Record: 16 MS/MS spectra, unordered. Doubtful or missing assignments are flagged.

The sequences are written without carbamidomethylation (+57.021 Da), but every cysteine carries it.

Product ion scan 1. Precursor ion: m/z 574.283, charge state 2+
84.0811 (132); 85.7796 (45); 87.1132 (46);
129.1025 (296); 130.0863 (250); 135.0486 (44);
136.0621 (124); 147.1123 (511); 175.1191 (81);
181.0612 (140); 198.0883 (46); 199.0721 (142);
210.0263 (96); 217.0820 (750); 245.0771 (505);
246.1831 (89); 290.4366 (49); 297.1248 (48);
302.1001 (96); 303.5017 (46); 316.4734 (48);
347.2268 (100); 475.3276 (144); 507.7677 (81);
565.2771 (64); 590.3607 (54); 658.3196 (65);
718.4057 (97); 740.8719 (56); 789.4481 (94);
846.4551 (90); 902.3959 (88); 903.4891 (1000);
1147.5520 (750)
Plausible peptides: {"DEGGAQDKTVK": 0.99}
Elemental formula: C46H78N14O20; Intensity explained: 71%; Peptide ends: one end was not made by the enzyme; Residues the ladder does not order: D1-E2
Assigned peaks: immonium K-NH3 = 84.08; y1-H2O = 129.10; y1-NH3 = 130.09; y1 = 147.11; a2 = 217.08; b2 = 245.08; y2 = 246.18; b3 = 302.10; y3 = 347.23; y4 = 475.33; y10-H2O++ = 507.77; precursor-H2O++ = 565.28; y5 = 590.36; y6 = 718.41; y7 = 789.45; y8 = 846.46; b9 = 902.40; y9 = 903.49

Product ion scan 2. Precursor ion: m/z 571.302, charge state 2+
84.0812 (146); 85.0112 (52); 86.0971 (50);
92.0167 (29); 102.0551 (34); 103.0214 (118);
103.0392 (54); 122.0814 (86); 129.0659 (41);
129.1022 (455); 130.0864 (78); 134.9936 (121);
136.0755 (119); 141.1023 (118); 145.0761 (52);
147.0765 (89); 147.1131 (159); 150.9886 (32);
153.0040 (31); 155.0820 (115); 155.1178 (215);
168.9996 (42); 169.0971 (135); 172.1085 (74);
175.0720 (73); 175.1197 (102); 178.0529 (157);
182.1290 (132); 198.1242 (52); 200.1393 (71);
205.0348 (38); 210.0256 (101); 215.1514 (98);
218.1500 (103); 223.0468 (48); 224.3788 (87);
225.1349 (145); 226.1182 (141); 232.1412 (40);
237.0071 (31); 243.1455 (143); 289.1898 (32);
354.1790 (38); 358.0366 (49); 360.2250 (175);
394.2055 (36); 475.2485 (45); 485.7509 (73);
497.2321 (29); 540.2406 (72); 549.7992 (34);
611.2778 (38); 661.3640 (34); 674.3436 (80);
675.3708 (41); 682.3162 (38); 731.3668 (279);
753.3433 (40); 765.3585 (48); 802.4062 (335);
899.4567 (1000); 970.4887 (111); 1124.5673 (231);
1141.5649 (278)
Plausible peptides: {"[Carbamyl]-KAPAGGAADAAAK": 0.90}
Elemental formula: C47H80N16O17; Intensity explained: 58%; Residues the ladder does not order: G6-A8
Assigned peaks: immonium K-NH3 = 84.08; int AG = 129.07; y1-H2O = 129.10; y1-NH3 = 130.09; int AP-CO = 141.10; y1 = 147.11; int AP = 169.10; b1 = 172.11; y2-H2O = 200.14; a2 = 215.15; y2 = 218.15; b2-H2O = 225.13; b2-NH3 = 226.12; b2 = 243.15; y3 = 289.19; int PAGGA = 354.18; y4 = 360.23; b4-NH3 = 394.21; y5 = 475.25; y12++ = 485.75; y8 = 674.34; y9 = 731.37; b9-NH3 = 765.36; y10 = 802.41; y11 = 899.46; y12 = 970.49

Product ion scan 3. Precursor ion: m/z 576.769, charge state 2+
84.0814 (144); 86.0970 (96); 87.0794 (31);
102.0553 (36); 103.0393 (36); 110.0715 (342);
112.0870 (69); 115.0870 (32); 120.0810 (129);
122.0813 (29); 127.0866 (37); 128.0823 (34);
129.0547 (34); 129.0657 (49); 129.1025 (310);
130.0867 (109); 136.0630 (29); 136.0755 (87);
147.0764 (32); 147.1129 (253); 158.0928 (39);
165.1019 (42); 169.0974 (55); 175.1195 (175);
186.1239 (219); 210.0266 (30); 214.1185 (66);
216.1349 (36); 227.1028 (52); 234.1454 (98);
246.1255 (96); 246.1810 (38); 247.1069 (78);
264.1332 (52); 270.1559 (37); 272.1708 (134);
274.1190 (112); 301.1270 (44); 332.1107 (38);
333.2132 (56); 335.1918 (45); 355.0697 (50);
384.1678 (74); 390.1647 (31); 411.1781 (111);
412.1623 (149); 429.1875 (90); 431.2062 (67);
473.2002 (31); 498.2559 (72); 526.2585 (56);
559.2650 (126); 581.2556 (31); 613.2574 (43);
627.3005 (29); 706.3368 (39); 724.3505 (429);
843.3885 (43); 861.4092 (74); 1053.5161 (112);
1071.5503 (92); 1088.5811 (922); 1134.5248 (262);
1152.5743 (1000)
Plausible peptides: {"QYHPEYTSK": 0.99}
Elemental formula: C52H73N13O17; Intensity explained: 37%; Peptide ends: one end was not made by the enzyme; Residues the ladder does not order: Q1-Y2
Assigned peaks: immonium K-NH3 = 84.08; immonium E = 102.06; immonium H = 110.07; y1-H2O = 129.10; y1-NH3 = 130.09; immonium Y = 136.08; y1 = 147.11; y2-H2O = 216.13; y2 = 234.15; a2 = 264.13; b2-H2O = 274.12; y3 = 335.19; int PEY = 390.16; b3-H2O = 411.18; b3-NH3 = 412.16; b3 = 429.19; y7++ = 431.21; y4 = 498.26; y5 = 627.30; y6-H2O = 706.34; y6 = 724.35; y7 = 861.41

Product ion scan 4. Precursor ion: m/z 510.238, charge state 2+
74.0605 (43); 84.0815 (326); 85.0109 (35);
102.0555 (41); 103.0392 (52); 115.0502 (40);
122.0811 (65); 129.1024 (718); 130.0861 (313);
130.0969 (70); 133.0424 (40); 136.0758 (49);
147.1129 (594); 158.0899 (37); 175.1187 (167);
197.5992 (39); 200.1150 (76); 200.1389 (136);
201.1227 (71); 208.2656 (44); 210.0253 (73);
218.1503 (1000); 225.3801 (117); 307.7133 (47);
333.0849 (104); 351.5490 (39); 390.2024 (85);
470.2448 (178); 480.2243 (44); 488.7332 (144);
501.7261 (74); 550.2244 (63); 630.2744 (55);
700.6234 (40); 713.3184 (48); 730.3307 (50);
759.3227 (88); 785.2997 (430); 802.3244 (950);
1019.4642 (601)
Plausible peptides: {"[Carbamyl]-RGNVCGDAK": 0.85}
Elemental formula: C38H66N16O15S; Intensity explained: 81%; Residues the ladder does not order: G2-V4, G6-D7
Assigned peaks: immonium K-NH3 = 84.08; y1-H2O = 129.10; y1-NH3 = 130.09; immonium C(cam) = 133.04; y1 = 147.11; b1 = 200.12; y2-H2O = 200.14; y2-NH3 = 201.12; y2 = 218.15; int CGD = 333.08; y4 = 390.20; b4 = 470.24; precursor-NH3++ = 501.73; y5 = 550.22; b5 = 630.27; b7-NH3 = 785.30; b7 = 802.32; precursor = 1019.46

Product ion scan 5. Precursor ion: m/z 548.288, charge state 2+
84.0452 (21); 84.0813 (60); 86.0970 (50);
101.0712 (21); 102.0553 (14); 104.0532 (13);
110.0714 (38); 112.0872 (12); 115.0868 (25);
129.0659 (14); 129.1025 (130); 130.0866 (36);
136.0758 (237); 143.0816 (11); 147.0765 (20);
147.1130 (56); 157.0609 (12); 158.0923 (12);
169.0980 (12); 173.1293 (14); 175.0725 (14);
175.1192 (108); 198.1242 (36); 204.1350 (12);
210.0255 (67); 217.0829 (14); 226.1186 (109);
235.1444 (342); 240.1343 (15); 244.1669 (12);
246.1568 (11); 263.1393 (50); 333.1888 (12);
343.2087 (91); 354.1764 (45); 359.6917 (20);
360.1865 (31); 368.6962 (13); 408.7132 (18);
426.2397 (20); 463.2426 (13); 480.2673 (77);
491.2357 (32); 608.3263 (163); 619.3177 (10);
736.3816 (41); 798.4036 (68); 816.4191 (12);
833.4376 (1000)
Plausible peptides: {"YVPQQHPAR": 0.99}
Elemental formula: C49H74N16O13; Intensity explained: 77%; Peptide ends: one end was not made by the enzyme; Residues the ladder does not order: Y1-V2
Assigned peaks: immonium Q-NH3 = 84.05; immonium Q = 101.07; immonium H = 110.07; immonium R-NH3 = 112.09; immonium Y = 136.08; y1-NH3 = 158.09; int PA = 169.10; y1 = 175.12; int PQ-CO = 198.12; int PQ = 226.12; a2 = 235.14; y2 = 246.16; b2 = 263.14; y3 = 343.21; int PQQ = 354.18; y6++ = 368.70; y7-NH3++ = 408.71; y4-NH3 = 463.24; y4 = 480.27; int PQQH = 491.24; y5 = 608.33; y6 = 736.38; y7 = 833.44

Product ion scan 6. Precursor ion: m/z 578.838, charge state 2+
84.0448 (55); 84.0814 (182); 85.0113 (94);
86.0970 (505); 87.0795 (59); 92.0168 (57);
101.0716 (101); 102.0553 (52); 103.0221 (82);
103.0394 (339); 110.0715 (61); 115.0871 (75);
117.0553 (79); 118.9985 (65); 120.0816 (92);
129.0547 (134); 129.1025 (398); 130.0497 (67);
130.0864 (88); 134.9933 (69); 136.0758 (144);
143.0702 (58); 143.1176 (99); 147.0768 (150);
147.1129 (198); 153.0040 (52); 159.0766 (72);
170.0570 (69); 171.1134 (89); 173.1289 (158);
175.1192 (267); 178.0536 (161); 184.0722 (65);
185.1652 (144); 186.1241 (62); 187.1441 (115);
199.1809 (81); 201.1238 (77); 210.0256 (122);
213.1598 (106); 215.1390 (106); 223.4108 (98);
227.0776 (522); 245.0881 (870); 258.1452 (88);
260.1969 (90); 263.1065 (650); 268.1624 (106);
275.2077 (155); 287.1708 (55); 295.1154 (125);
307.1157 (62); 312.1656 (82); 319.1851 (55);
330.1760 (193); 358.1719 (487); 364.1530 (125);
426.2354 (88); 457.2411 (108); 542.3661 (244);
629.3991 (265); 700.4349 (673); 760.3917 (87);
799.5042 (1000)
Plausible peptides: {"[Carbamyl]-GSGIVASPAVKK": 0.85}
Elemental formula: C50H89N15O16; Intensity explained: 58%; Residues the ladder does not order: G1-G3, P8-V10
Assigned peaks: immonium K-NH3 = 84.08; immonium L/I = 86.10; y1-H2O = 129.10; y1-NH3 = 130.09; int GI-CO = 143.12; y1 = 147.11; int AS = 159.08; b2-H2O = 170.06; int GI = 171.11; int IV-CO = 185.17; int IV = 213.16; b3-H2O = 227.08; b3 = 245.09; int SGI = 258.15; y2 = 275.21; a4 = 330.18; b4 = 358.17; b5 = 457.24; y5 = 542.37; y6 = 629.40; y7 = 700.43; y8 = 799.50

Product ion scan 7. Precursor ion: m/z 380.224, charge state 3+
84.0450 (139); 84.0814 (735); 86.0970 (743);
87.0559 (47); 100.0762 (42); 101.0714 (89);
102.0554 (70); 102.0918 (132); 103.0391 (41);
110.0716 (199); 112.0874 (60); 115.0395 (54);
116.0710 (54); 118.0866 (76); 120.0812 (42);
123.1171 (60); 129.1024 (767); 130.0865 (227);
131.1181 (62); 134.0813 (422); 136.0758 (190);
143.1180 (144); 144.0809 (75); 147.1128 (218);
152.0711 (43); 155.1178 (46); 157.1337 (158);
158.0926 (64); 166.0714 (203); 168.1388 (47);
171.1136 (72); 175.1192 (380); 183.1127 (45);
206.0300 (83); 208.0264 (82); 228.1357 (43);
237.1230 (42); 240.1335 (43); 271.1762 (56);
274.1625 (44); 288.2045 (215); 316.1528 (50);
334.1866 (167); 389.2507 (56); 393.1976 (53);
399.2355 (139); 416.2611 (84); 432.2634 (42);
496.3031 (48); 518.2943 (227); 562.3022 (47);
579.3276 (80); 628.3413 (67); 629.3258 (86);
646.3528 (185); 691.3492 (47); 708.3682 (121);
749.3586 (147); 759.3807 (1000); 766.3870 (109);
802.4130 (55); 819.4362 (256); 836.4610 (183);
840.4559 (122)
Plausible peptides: {"KAVGAHSDLLK": 0.55}
Assigned peaks: immonium K-NH3 = 84.08; immonium L/I = 86.10; immonium H = 110.07; y1-H2O = 129.10; y1-NH3 = 130.09; y1 = 147.11; b2-NH3 = 183.11; b8-NH3 = 749.36; b8 = 766.39; y8 = 840.46

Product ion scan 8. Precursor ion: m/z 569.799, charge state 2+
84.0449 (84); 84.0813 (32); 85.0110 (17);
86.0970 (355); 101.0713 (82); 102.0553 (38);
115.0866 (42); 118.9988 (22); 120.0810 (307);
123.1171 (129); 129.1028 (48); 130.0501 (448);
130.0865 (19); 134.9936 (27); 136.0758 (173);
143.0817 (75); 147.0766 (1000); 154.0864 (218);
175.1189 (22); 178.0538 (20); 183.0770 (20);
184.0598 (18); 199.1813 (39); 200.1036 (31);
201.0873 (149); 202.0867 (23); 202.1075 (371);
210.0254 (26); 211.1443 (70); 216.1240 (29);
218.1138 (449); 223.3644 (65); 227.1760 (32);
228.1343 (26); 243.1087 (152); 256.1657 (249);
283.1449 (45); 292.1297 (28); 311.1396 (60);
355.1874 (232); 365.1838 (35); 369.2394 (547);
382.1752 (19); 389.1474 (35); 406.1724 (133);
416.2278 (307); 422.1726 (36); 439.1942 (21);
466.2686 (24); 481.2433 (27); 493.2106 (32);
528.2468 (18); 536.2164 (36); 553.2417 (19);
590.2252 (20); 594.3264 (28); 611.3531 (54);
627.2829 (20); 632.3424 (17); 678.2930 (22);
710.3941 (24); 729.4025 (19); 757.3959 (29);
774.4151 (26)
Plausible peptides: {"AALLNQYFAQ": 0.99}
Elemental formula: C53H79N13O15; Intensity explained: 62%; Peptide ends: one end was not made by the enzyme; Residues the ladder does not order: L4-Q6
Assigned peaks: immonium Q-NH3 = 84.04; immonium L/I = 86.10; immonium Q = 101.07; a2 = 115.09; immonium F = 120.08; y1-NH3 = 130.05; immonium Y = 136.08; b2 = 143.08; y1 = 147.08; int LL-CO = 199.18; y2-H2O = 200.10; y2-NH3 = 201.09; y2 = 218.11; int LL = 227.18; int LN = 228.13; int NQ = 243.11; b3 = 256.17; int YF-CO = 283.14; int QY = 292.13; int YF = 311.14; y3 = 365.18; int YFA = 382.18; int NQY = 406.17; b5-NH3 = 466.27; y4 = 528.25; int NQYF = 553.24; b6-NH3 = 594.33; b6 = 611.35; b7-NH3 = 757.40; b7 = 774.42

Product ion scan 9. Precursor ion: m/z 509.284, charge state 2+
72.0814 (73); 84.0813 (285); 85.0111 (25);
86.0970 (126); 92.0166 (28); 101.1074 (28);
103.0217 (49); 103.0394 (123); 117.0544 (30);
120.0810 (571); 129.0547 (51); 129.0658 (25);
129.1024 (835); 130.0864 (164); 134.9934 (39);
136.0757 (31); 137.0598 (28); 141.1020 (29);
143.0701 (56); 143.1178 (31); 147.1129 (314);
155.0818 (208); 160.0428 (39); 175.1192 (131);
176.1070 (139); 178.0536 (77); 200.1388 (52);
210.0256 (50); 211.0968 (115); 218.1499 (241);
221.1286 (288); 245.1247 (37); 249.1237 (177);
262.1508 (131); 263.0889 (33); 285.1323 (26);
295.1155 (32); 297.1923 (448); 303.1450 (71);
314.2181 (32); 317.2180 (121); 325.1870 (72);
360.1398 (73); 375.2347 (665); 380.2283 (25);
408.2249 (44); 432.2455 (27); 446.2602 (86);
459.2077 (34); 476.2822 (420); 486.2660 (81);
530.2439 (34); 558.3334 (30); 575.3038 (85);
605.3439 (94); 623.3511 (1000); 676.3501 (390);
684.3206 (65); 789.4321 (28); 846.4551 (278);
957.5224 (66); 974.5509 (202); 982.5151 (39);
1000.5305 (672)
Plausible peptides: {"[Carbamyl]-KGITEEVAK": 0.85}
Elemental formula: C43H76N12O16; Intensity explained: 34%; Residues the ladder does not order: none
Assigned peaks: immonium V = 72.08; immonium K-NH3 = 84.08; immonium L/I = 86.10; immonium K = 101.11; y1-H2O = 129.10; y1-NH3 = 130.09; y1 = 147.11; y2-H2O = 200.14; y2 = 218.15; a3 = 314.22; y3 = 317.22; b3-NH3 = 325.19; int TEE = 360.14; y4 = 446.26; int TEEV = 459.21; y5 = 575.30; y6 = 676.35; b6-NH3 = 684.32; y7 = 789.43; y8 = 846.46

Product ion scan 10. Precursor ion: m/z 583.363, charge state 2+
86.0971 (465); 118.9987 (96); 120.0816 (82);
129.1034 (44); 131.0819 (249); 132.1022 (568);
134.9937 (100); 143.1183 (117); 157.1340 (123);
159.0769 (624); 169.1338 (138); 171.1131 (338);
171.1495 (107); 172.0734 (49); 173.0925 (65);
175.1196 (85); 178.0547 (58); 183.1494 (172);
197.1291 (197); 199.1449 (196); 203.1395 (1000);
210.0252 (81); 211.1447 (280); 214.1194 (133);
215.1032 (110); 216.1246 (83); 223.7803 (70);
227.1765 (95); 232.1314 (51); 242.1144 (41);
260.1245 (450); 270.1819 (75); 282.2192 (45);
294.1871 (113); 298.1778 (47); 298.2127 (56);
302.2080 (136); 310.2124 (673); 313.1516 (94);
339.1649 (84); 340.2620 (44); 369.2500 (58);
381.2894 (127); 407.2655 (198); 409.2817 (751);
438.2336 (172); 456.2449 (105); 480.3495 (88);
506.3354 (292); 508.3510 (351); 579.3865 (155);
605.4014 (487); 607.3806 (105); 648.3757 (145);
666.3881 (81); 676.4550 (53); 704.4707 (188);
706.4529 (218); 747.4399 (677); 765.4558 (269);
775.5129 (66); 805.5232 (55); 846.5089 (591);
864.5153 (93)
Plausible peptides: {"SATPVPIVVVAL": 0.99}
Elemental formula: C55H96N12O15; Intensity explained: 81%; Peptide ends: one end was not made by the enzyme; Residues the ladder does not order: S1-A2, P4-V5, P6-I7
Assigned peaks: immonium L/I = 86.10; a2 = 131.08; y1 = 132.10; int VA-CO = 143.12; b2 = 159.08; int PV-CO = 169.13; int VA = 171.11; int VV-CO = 171.15; int AT = 173.09; int PI-CO = 183.15; int PV = 197.13; int VV = 199.14; y2 = 203.14; int PI = 211.14; a3 = 232.13; b3-H2O = 242.11; b3 = 260.12; int VVA = 270.18; int TPV = 298.18; int VVV = 298.21; y3 = 302.21; int VPI = 310.21; b4-H2O = 339.16; int VVVA = 369.25; int PVPI = 407.27; int VPIV = 409.28; b5-H2O = 438.23; b5 = 456.24; int PVPIV = 506.34; int PIVVV = 508.35; int PIVVVA = 579.39; int PVPIVV = 605.40; b7-H2O = 648.38; b7 = 666.39; b8-H2O = 747.44; b8 = 765.46; b9-H2O = 846.51; b9 = 864.52

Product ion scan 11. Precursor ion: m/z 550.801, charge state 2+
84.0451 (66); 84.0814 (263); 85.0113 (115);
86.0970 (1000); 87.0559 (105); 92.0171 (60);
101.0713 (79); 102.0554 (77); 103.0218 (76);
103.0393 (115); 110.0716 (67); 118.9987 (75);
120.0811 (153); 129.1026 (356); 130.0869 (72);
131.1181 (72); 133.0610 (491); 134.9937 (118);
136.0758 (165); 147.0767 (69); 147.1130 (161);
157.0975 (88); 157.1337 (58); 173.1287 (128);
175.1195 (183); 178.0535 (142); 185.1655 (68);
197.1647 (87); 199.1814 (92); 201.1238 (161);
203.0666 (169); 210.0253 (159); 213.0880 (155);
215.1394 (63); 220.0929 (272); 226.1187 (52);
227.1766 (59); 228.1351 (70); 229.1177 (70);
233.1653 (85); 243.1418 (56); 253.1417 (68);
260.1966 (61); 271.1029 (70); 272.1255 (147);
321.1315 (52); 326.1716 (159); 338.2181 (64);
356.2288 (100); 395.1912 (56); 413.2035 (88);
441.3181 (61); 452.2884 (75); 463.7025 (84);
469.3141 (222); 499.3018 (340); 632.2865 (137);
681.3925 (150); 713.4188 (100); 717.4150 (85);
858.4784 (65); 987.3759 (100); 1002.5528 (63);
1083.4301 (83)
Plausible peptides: {"KNILPDLSSN": 0.99}
Elemental formula: C47H81N13O17; Intensity explained: 41%; Peptide ends: one end was not made by the enzyme; Residues the ladder does not order: K1-N2, P5-D6, L7-S8
Assigned peaks: immonium K-NH3 = 84.08; immonium L/I = 86.10; immonium N = 87.06; y1 = 133.06; y2-NH3 = 203.07; y2 = 220.09; b2-NH3 = 226.12; b2 = 243.14; int LPD = 326.17; b3-H2O = 338.22; b3 = 356.23; int PDLS = 413.20; a4 = 441.32; b4-NH3 = 452.29; b4 = 469.31; y6 = 632.29; b6 = 681.39

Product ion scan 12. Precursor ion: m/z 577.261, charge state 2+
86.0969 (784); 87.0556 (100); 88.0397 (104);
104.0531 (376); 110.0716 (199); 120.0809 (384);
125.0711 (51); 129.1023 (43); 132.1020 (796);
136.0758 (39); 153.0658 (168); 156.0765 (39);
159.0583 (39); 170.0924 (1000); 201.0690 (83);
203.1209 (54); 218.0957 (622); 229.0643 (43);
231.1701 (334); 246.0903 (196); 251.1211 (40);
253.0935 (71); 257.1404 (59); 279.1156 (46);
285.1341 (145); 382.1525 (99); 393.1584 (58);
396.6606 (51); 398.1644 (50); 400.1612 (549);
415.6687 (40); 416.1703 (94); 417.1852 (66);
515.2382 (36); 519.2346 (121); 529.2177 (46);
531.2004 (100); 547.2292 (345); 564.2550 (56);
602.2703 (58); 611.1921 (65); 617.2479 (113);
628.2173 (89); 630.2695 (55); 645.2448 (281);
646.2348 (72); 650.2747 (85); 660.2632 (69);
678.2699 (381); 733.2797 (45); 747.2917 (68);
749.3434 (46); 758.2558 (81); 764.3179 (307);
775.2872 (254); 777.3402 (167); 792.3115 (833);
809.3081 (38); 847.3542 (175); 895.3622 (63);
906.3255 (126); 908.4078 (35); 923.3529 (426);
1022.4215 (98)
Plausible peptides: {"NMFDHFMVL": 0.99}
Elemental formula: C53H76N12O13S2; Intensity explained: 69%; Peptide ends: one end was not made by the enzyme; Residues the ladder does not order: N1-M2, D4-H5
Assigned peaks: immonium L/I = 86.10; a1 = 87.06; immonium D = 88.04; immonium M = 104.05; immonium H = 110.07; immonium F = 120.08; y1 = 132.10; a2 = 218.10; b2-NH3 = 229.06; y2 = 231.17; b2 = 246.09; int MF-CO = 251.12; int DH = 253.09; int HF-CO = 257.14; int MF = 279.12; int HF = 285.13; b3 = 393.16; b6++ = 396.66; int FDH = 400.16; int MFDH = 531.20; int FDHF = 547.23; a5 = 617.25; b5-NH3 = 628.22; b5 = 645.24; a6 = 764.32; b6-NH3 = 775.29; b6 = 792.31; a7 = 895.36; b7-NH3 = 906.33; b7 = 923.35; b8 = 1022.42

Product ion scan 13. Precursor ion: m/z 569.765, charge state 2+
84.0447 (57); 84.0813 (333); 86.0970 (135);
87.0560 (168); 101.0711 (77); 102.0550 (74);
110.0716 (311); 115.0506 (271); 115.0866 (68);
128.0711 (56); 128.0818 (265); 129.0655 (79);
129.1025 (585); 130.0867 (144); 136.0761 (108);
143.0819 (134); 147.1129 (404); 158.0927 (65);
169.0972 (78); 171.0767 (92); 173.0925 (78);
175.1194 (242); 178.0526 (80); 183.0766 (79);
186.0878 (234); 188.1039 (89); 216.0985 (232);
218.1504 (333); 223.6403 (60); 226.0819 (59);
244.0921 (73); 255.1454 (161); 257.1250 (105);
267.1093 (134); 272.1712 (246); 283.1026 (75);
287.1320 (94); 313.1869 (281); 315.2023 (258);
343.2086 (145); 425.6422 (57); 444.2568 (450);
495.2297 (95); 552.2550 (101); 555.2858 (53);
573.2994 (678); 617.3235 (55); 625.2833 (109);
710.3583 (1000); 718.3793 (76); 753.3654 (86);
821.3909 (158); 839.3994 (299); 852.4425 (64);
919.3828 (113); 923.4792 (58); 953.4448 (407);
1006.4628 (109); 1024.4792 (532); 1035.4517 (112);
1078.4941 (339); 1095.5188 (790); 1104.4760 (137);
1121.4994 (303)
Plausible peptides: {"[Carbamyl]-AANEHETAPR": 0.90}
Elemental formula: C45H71N17O18; Intensity explained: 50%; Residues the ladder does not order: none
Assigned peaks: immonium E-H2O = 84.04; a1 = 87.06; immonium E = 102.06; immonium H = 110.07; b1 = 115.05; a2 = 158.09; int AP = 169.10; int TA = 173.09; y1 = 175.12; b2 = 186.09; int NE-CO = 216.10; int NE-H2O = 226.08; int NE = 244.09; y2-NH3 = 255.15; int EH = 267.11; y2 = 272.17; b3-NH3 = 283.10; y3 = 343.21; y4 = 444.26; y5-H2O = 555.29; y5 = 573.30; y6 = 710.36; y7-H2O = 821.39; y7 = 839.40; y8 = 953.44; y9-H2O = 1006.46; y9 = 1024.48

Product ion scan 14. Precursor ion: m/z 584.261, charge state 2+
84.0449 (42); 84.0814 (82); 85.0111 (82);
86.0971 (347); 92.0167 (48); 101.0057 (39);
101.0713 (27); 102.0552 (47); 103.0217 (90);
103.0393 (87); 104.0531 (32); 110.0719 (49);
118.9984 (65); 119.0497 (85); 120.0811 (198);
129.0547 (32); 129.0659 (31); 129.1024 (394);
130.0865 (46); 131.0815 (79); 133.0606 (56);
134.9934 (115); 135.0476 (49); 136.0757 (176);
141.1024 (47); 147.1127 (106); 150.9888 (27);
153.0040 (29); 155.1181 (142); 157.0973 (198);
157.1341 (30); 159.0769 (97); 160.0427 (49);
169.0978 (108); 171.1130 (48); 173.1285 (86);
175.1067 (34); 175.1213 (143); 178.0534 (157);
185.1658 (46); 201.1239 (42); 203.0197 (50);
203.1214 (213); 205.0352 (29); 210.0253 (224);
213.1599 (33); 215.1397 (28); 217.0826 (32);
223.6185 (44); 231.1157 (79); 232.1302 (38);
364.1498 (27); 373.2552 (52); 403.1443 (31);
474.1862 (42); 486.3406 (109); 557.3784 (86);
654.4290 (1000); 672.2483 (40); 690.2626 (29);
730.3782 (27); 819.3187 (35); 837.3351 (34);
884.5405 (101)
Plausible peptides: {"SAEDASEFVGVG": 0.90}
Elemental formula: C49H74N12O21; Intensity explained: 16%; Peptide ends: one end was not made by the enzyme; Residues the ladder does not order: S1-A2, E3-D4, S6-E7, V11-G12
Assigned peaks: immonium E-H2O = 84.04; immonium E = 102.06; immonium F = 120.08; a2 = 131.08; y2-H2O = 157.10; b2 = 159.08; y2 = 175.11; y3 = 232.13; b4 = 403.14; b5 = 474.19; b7-H2O = 672.25; b7 = 690.26; b8-H2O = 819.32; b8 = 837.34

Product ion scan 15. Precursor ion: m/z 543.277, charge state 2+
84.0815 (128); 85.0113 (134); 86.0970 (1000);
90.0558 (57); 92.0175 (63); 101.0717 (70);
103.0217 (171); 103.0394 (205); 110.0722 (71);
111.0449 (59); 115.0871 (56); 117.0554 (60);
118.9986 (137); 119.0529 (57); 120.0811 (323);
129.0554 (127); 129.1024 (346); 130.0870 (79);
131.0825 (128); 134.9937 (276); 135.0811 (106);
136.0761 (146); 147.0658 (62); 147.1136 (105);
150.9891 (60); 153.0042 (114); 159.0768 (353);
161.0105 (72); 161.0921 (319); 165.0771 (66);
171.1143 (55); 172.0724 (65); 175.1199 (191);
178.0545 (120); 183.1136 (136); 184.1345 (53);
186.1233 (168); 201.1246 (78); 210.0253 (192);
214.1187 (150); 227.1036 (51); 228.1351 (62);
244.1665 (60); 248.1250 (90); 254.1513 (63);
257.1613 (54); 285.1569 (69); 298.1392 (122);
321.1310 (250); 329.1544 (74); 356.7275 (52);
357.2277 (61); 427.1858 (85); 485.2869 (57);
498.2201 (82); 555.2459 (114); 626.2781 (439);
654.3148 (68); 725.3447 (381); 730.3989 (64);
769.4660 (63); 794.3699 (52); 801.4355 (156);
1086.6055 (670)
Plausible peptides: {"APEAEQVLSAA": 0.99}
Elemental formula: C46H76N12O18; Intensity explained: 28%; Peptide ends: one end was not made by the enzyme; Residues the ladder does not order: A1-E3, A4-E5
Assigned peaks: immonium L/I = 86.10; y1 = 90.06; immonium Q = 101.07; y2 = 161.09; y3 = 248.13; b3 = 298.14; int PEAE = 427.19; b5 = 498.22; b6 = 626.28; b7 = 725.34

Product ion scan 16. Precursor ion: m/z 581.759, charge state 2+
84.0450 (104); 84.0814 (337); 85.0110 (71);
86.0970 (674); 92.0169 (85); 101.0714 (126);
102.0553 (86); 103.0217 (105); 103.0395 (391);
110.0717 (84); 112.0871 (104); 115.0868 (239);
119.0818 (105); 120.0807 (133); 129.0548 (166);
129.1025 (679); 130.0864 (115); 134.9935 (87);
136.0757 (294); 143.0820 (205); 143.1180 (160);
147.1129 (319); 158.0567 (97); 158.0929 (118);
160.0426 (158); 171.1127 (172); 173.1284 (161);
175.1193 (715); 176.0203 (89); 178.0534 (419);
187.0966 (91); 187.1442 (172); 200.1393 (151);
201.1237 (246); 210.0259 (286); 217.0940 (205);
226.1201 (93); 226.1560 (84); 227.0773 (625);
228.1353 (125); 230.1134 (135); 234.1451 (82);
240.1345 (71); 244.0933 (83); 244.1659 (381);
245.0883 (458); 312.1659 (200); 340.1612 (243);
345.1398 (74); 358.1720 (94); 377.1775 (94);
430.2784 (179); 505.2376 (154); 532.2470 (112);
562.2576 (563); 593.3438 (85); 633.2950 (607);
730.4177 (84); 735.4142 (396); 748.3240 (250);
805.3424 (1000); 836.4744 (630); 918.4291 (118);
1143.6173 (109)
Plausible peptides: {"[Carbamyl]-GGSLGDAGGASDR": 0.85}
Elemental formula: C43H71N17O21; Intensity explained: 47%; Residues the ladder does not order: G1-G2, G9-A10, S11-D12
Assigned peaks: immonium L/I = 86.10; immonium R-NH3 = 112.09; int LG-CO = 143.12; b2 = 158.06; y1-NH3 = 158.09; int LG = 171.11; int SL-CO = 173.13; y1 = 175.12; int SL = 201.12; a3 = 217.09; b3-H2O = 227.08; int GDA = 244.09; b3 = 245.09; b4-H2O = 340.16; b4 = 358.17; y3 = 377.18; y5 = 505.24; y6 = 562.26; y7 = 633.30; y8 = 748.32; y9 = 805.34; y10 = 918.43

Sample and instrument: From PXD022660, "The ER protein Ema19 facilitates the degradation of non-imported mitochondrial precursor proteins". The study covers Chlamydomonas reinhardtii and Saccharomyces cerevisiae. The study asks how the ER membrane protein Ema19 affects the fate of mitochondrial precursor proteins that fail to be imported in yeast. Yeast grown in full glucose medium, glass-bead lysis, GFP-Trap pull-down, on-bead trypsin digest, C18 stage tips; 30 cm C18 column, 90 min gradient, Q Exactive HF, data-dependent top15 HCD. Protease: trypsin. Spectra from Q Exactive HF. Fragment peaks have been charge-reduced to 1+ wherever their charge could be determined.